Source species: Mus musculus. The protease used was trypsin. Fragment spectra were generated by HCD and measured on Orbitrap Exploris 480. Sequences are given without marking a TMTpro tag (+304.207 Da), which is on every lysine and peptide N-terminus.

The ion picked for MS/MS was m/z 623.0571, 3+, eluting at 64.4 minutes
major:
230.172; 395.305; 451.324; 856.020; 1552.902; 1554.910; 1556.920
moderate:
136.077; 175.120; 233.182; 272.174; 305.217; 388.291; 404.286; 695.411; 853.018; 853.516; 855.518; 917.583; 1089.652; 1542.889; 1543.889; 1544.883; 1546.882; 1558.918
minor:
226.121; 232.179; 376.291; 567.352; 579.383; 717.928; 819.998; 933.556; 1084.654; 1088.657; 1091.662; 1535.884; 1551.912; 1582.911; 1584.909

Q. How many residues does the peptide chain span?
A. 10 residues.

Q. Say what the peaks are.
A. Imm-Y (136.08), intact tag (305.22), a1 (376.29), b1 (404.29), y1 (451.32), b2 (567.35), y2 (579.38), b3 (695.41), y5 (917.58), b5-NH3 (933.56)

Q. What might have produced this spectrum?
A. VYQVRPQLQK (confidence 0.99)

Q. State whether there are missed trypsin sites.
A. No missed sites.

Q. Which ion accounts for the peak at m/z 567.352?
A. m/z 567.352 is labelled b2, which refers to the first 2 residues (VY), charge 1+.

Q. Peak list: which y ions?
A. y1, y2 and y5.